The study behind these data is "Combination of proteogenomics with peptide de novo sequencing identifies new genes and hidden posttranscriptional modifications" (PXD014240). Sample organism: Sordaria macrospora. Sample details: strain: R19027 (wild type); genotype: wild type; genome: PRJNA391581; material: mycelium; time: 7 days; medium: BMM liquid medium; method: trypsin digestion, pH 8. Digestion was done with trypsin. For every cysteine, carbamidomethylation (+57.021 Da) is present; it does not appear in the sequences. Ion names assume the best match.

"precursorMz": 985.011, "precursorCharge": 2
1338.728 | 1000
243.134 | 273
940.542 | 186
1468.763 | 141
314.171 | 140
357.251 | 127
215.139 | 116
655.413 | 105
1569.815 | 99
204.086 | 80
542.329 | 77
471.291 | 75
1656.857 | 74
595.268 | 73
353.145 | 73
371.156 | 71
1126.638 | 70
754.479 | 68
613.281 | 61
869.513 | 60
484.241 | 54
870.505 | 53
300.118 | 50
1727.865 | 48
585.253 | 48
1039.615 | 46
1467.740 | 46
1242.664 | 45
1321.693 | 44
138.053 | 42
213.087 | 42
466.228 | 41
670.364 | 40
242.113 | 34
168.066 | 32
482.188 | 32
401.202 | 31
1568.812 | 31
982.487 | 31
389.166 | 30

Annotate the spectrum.
357.251 → y_3+ +PLK
471.291 → y_4+ +N
542.329 → y_5+ +A
655.413 → y_6+ +L
754.479 → y_7+ +V
869.513 → y_8+ +D
940.542 → y_9+ +A
1039.615 → y_10+ +V
1126.638 → y_11+ +S
1338.728 → y_13+ +PD
1568.812 → y_15+ +TE
243.134 → b_2+ +LE
314.171 → b_3+ +A
401.202 → b_4+ +S
1321.693 → y_13-NH3+
484.241 → b_5-H2O+
613.281 → b_6-H2O+
215.139 → a_2+
213.087 → internal PD
300.118 → internal PDS
389.166 → internal EAST
585.253 → internal PDSVAD

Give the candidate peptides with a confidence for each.
LEASTEPDSVADVLANPLK
Match confidence: very strong, 99%